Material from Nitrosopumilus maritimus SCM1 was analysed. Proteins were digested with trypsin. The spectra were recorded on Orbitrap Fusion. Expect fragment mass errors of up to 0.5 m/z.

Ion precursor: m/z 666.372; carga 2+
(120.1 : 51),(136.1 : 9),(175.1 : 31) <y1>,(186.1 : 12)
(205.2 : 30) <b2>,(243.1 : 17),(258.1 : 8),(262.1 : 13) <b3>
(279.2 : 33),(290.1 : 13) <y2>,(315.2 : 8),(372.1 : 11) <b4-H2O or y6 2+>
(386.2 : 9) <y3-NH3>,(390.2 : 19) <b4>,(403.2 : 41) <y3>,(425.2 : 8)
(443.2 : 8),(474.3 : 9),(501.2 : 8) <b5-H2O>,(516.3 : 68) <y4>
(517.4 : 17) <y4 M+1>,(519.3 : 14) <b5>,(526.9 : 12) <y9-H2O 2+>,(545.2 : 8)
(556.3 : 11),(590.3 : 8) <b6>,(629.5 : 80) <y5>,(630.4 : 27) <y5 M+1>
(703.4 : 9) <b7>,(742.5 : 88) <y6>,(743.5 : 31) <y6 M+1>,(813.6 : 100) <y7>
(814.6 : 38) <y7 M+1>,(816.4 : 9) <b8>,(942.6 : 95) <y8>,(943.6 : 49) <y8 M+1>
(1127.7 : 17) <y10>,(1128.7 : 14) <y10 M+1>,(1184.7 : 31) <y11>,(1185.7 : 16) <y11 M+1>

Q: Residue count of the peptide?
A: It has 12 residues.

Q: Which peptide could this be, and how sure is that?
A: FGGQEALIILDR
Confidence: confident
Runners-up: n/a

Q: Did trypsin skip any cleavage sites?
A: No missed cleavages.

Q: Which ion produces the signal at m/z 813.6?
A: Ion y7 is the peak at m/z 813.6: the last 7 residues (ALIILDR), charge 1+.